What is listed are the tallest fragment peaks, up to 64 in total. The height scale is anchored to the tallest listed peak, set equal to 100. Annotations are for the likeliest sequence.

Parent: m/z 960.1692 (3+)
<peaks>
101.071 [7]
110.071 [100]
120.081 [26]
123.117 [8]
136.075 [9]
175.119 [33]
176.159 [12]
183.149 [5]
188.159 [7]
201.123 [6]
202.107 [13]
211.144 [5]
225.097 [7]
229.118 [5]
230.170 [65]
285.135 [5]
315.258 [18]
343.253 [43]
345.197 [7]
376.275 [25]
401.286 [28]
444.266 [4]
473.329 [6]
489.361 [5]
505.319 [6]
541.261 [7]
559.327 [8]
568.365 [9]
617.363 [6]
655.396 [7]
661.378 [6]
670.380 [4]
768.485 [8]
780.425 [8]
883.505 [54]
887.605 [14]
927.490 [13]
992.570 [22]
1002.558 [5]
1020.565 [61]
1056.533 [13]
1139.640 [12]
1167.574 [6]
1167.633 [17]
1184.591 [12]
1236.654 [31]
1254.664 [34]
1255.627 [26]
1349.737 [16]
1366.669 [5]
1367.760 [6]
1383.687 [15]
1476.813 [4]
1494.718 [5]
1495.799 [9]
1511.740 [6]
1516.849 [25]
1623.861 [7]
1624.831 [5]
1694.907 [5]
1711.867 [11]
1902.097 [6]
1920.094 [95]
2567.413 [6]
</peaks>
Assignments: immonium Q (101.071) | immonium H (110.071) | immonium F (120.081) | immonium Y (136.075) | y1+ (175.119) | int. SL (201.123) | int. LD (229.118) | tag ion (230.170) | int. HF (285.135) | a1+ (315.258) | b1+ (343.253) | y3+ (401.286) | int. PQSLD (541.261) | b3+ (568.365) | y5+ (617.363) | b4+ (655.396) | b5+ (768.485) | y6+ (780.425) | b6+ (883.505) | y7+ (927.490) | a7+ (992.570) | b7-H2O+ (1002.558) | b7+ (1020.565) | y8+ (1056.533) | a8+ (1139.640) | y9-NH3+ (1167.574) | b8+ (1167.633) | y9+ (1184.591) | b9-H2O+ (1236.654) | b9+ (1254.664) | y10+ (1255.627) | b10-H2O+ (1349.737) | y11-NH3+ (1366.669) | b10+ (1367.760) | y11+ (1383.687) | y12-NH3+ (1494.718) | b11+ (1495.799) | y12+ (1511.740) | b12+ (1623.861) | y13+ (1624.831) | b13+ (1694.907) | y14+ (1711.867)
ID: (tmt)-LPQSLDHFSLQQAQEFYTDLIR (prob. 99%)
PTMs: a TMT 6/10/11-plex tag on the N-terminus | Elemental formula: C128[13C]4H201N32[15N]O39 | Monoisotopic mass: 2877.4864 Da | Precursor error: -0.2 ppm | Explained intensity: 74% | Backbone bonds with an ion: 18 of 21 | Protein: Uncharacterized protein (NEMVEDRAFT_v1g248309, A7T070) | Order taken from the database: P2-Q3, T18-D19

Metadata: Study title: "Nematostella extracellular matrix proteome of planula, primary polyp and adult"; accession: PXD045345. The specimen is from Nematostella vectensis. Recorded for this sample: material: decellularized mesoglea (extracellular matrix). Digest: trypsin. Instrument: Q Exactive.